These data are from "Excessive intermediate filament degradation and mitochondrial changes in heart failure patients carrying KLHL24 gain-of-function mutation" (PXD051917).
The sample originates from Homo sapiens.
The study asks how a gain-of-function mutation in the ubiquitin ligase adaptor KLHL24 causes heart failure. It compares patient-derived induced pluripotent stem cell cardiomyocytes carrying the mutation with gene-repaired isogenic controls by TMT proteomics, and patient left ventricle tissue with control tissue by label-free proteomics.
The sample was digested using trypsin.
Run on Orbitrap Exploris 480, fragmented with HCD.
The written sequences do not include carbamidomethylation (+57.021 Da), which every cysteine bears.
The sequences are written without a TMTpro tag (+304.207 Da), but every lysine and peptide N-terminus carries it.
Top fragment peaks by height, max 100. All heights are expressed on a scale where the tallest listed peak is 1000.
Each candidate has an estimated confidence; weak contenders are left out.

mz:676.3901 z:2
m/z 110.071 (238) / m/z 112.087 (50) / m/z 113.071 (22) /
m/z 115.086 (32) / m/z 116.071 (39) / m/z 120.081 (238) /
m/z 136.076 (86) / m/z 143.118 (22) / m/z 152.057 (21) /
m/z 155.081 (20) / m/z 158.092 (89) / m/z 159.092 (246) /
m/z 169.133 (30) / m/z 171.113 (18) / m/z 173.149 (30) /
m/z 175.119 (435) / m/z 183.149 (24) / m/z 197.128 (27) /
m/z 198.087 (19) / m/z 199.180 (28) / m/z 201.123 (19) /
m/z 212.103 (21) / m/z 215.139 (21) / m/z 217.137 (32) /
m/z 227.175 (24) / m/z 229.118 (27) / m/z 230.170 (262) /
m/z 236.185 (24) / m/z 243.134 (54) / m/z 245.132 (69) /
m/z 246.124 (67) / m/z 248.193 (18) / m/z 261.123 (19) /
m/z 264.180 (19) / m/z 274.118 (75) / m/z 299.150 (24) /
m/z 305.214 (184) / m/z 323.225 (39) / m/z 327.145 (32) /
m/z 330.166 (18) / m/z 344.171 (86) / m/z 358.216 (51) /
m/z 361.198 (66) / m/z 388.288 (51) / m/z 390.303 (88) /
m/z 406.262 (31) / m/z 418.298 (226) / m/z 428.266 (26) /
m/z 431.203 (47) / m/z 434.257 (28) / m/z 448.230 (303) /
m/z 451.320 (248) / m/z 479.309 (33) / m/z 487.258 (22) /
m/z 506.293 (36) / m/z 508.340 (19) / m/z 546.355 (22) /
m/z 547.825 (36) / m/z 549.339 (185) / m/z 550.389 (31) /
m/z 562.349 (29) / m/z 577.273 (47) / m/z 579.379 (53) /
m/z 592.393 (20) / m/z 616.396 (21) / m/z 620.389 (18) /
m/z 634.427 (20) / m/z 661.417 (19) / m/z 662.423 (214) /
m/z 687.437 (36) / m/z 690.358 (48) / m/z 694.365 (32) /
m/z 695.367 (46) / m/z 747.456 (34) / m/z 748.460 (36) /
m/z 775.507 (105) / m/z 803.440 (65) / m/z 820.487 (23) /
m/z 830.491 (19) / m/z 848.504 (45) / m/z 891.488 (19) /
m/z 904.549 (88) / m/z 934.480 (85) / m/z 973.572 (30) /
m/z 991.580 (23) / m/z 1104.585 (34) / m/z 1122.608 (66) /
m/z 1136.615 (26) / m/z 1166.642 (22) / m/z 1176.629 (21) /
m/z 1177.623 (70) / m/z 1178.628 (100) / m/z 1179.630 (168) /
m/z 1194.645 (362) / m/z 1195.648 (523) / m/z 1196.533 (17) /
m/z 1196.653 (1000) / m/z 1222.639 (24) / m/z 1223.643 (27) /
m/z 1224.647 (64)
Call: LMLLESWR - very high, 99%
Error: +0.2 ppm
Cleavages seen: 7 of 7
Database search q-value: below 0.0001
Source protein: Crooked neck-like protein 1 (CRNKL1, Q9BZJ0)
Residues: 752-759
Observed mass: 1350.766 Da
Labelled peaks: imm(R-NH3) = 112.09, y1-NH3+ = 158.09, imm(W) = 159.09, y1+ = 175.12, whole tag = 305.21, internal-LES = 330.17, y2-NH3+ = 344.17, internal-MLL = 358.22, y2+ = 361.20, a1+ = 390.30, b1+ = 418.30, y3-NH3+ = 431.20, y3+ = 448.23, internal-MLLE = 487.26, b2+ = 549.34, y4+ = 577.27, a3+ = 634.43, b3+ = 662.42, y5+ = 690.36, b4+ = 775.51, y6+ = 803.44, b5+ = 904.55, y7+ = 934.48, b6-H2O+ = 973.57, b6+ = 991.58